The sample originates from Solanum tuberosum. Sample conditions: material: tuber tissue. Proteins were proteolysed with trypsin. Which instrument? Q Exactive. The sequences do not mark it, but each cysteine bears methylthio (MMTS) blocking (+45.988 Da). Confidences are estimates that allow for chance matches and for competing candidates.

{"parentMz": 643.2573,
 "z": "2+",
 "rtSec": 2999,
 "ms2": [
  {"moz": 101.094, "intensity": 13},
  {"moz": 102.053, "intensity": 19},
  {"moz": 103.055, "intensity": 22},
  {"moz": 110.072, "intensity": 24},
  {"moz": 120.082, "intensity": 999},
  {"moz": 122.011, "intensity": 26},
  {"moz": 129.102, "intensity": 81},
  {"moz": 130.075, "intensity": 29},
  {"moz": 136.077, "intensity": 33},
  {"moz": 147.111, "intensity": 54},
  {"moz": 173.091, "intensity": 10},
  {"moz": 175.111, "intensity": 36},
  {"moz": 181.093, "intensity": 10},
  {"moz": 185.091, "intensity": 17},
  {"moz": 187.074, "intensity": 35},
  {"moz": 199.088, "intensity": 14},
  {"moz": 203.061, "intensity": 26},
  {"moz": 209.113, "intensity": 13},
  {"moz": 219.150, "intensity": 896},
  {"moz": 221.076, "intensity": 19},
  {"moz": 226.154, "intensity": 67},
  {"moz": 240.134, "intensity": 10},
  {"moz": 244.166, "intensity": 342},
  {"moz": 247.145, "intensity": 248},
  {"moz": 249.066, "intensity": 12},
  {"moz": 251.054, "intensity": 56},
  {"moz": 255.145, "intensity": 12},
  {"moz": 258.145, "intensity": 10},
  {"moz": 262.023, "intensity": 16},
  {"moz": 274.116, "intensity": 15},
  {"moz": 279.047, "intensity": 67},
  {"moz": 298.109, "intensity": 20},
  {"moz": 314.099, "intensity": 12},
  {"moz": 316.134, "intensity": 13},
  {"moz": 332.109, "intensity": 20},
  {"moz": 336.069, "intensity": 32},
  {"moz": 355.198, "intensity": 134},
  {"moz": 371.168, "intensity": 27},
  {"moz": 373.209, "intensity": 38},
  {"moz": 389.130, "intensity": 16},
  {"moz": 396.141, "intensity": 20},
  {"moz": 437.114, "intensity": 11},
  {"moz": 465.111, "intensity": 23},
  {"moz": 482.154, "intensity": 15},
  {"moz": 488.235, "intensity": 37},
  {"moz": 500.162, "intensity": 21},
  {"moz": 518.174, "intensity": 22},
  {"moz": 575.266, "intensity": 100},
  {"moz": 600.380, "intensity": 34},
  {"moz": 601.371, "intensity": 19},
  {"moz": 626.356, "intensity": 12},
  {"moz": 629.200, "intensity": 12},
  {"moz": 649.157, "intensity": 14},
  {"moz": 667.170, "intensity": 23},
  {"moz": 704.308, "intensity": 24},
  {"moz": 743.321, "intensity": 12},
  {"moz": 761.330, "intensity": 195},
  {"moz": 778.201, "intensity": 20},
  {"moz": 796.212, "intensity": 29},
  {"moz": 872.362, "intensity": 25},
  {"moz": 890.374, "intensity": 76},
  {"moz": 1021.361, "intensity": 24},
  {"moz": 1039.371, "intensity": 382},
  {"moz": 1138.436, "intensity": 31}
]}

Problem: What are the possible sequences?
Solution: FVCEGESDEPK
Confidence: 0.99
Competing matches: -

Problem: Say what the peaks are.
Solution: 120.082 Imm-F, 129.102 y1-18, 147.111 y1, 219.150 a2, 226.154 y2-18, 244.166 y2, 247.145 b2, 251.054 internal-CE-28, 279.047 internal-CE, 314.099 internal-ESD-18, 332.109 internal-ESD, 336.069 internal-CEG, 355.198 y3-18, 373.209 y3, 389.130 internal-GESD, 396.141 b3, 465.111 internal-CEGE, 488.235 y4, 575.266 y5, 704.308 y6, 743.321 y7-18, 761.330 y7, 872.362 y8-18, 890.374 y8, 1021.361 y9-18, 1039.371 y9, 1138.436 y10

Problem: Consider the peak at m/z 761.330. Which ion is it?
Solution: The ion y7 accounts for m/z 761.330: the last 7 residues (GESDEPK), charge 1+.

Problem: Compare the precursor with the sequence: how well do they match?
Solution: Theoretical m/z = 643.2574, thus error = -0.1 ppm.

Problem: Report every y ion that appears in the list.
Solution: y1, y2, y3, y4, y5, y6, y7, y8, y9 and y10.